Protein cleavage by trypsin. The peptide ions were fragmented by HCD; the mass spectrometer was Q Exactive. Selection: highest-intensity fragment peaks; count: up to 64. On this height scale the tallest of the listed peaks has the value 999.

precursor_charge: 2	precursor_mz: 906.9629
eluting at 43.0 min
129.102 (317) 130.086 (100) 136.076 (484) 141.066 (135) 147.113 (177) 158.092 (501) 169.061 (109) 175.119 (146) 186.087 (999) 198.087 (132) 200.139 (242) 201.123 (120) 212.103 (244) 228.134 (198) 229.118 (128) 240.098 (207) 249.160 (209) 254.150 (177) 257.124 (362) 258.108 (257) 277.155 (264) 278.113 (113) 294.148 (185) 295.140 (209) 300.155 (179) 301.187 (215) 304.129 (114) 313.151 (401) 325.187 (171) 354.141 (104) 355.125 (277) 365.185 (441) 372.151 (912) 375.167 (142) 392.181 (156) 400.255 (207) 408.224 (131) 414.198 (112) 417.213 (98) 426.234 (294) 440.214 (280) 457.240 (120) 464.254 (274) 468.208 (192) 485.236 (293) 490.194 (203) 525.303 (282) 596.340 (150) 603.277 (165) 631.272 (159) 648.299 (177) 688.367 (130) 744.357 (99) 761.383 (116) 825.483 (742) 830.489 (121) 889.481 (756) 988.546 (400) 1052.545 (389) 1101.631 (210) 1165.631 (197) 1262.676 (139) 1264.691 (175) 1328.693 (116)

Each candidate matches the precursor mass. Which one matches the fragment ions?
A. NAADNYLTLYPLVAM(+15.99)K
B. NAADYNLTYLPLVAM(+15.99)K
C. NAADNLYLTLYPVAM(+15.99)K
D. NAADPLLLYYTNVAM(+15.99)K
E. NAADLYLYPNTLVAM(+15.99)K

It is E, NAADLYLYPNTLVAM(+15.99)K. Count the b and y ions that match: 7 for A, 7 for B, 7 for C, 7 for D and 14 for E.

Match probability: 99%
Matched peaks:
| m/z | ion |
|---|---|
| 129.10 | y1-H2O+ |
| 130.09 | y1-NH3+ |
| 136.08 | imm. Y |
| 147.11 | y1+ |
| 158.09 | a2+ |
| 169.06 | b2-NH3+ |
| 186.09 | b2+ |
| 201.12 | int DL-CO |
| 212.10 | int PN |
| 229.12 | int DL |
| 240.10 | b3-NH3+ |
| 249.16 | int LY-CO |
| 257.12 | b3+ |
| 258.11 | int AAD |
| 277.16 | int LY |
| 294.15 | y2+ |
| 295.14 | int PNT-H2O |
| 300.16 | int ADL |
| 301.19 | y3-CH4SO+ |
| 313.15 | int PNT |
| 354.14 | b4-H2O+ |
| 355.13 | b4-NH3+ |
| 365.19 | y3+ |
| 372.15 | b4+ |
| 375.17 | int YPN |
| 392.18 | int DLY |
| 400.26 | y4-CH4SO+ |
| 426.23 | int PNTL |
| 457.24 | a5+ |
| 464.25 | y4+ |
| 468.21 | b5-NH3+ |
| 485.24 | b5+ |
| 525.30 | int PNTLV |
| 596.34 | int PNTLVA |
| 631.27 | b6-NH3+ |
| 648.30 | b6+ |
| 744.36 | b7-NH3+ |
| 761.38 | b7+ |
| 825.48 | y8-CH4SO+ |
| 889.48 | y8+ |
| 988.55 | y9-CH4SO+ |
| 1052.55 | y9+ |
| 1101.63 | y10-CH4SO+ |
| 1165.63 | y10+ |
| 1264.69 | y11-CH4SO+ |
| 1328.69 | y11+ |